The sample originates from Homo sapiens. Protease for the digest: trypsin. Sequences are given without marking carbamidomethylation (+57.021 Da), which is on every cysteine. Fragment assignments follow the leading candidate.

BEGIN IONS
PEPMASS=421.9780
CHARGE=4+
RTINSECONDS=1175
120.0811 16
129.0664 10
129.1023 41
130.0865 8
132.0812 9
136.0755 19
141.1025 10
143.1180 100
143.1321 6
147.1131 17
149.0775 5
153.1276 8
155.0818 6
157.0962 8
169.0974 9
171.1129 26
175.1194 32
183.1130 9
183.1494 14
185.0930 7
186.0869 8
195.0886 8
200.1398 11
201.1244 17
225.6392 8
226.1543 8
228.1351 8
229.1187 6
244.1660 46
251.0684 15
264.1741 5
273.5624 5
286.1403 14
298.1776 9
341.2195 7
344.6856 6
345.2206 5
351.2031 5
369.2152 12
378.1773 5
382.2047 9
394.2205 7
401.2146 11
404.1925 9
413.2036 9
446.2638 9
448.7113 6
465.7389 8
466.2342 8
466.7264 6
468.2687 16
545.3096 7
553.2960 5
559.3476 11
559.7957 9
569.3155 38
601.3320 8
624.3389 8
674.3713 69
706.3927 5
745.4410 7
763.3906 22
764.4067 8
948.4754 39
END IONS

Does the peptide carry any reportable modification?
No modification to report.

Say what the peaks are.
* 141.1025 = a2
* 169.0974 = b2
* 175.1194 = y1
* 228.1351 = internal-GLG
* 264.1741 = b3-H2O
* 298.1776 = internal-PLS
* 341.2195 = a4
* 344.6856 = y6-H2O^2+
* 351.2031 = b4-H2O
* 369.2152 = b4
* 382.2047 = y7^2+
* 394.2205 = y3-NH3
* 465.7389 = y9-H2O^2+
* 466.2342 = y9-NH3^2+
* 468.2687 = y4
* 553.2960 = internal-PLSPTG
* 559.7957 = y11^2+
* 569.3155 = y5
* 624.3389 = b7
* 763.3906 = y7
* 948.4754 = y9

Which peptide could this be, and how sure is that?
APLSPTGLGQGHTGHVR, firm, 99%
Probably mixed in: AVDITTPK, charge 2, m/z 422.74; its peaks: y1 147.1131, b2 171.1129, y2 244.1660, b3 286.1403, y4 446.2638, y5 559.3476, y6 674.3713